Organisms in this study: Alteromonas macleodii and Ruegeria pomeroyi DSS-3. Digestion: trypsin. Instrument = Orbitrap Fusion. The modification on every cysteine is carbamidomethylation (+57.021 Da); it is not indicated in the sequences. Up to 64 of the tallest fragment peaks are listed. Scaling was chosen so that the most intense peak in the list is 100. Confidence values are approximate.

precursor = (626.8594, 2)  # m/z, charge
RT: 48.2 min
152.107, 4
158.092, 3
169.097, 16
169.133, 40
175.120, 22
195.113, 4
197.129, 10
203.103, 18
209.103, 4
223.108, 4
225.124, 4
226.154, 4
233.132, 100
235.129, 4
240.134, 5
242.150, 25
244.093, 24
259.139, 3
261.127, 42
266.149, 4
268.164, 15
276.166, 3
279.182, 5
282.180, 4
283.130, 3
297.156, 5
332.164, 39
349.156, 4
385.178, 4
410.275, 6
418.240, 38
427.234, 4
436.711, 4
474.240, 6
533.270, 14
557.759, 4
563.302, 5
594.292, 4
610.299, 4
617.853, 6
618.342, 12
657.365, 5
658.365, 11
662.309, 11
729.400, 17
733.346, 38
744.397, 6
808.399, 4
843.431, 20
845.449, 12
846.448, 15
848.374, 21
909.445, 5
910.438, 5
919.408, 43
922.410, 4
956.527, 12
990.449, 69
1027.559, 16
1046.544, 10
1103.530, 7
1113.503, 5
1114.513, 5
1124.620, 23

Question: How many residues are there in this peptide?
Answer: It contains 12 residues.

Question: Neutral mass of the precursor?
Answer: Computed: 1251.704 Da. Method: (m/z − 1.00728) × 2.

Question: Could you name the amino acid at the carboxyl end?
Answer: The residue is arginine (R).

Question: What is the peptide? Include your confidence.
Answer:
  KPALNAAIANNR | firm, 99%

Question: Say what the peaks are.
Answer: 158.092: y1-NH3 | 175.120: y1 | 226.154: b2 | 279.182: b3-H2O | 410.275: b4 | 474.240: y4 | 617.853: precursor-H2O^2 | 618.342: precursor-NH3^2 | 658.365: y6 | 729.400: y7 | 843.431: y8 | 956.527: y9 | 1027.559: y10 | 1124.620: y11
Apparently also in the isolation window: M(+15.99)IAADAEDAATR, charge 2, m/z 625.78; its peaks: 261.127: b2 | 276.166: y2 | 332.164: b3 | 418.240: y4 | 533.270: y5 | 662.309: y6 | 733.346: y7 | 848.374: y8 | 919.408: y9 | 990.449: y10 | 1103.530: y11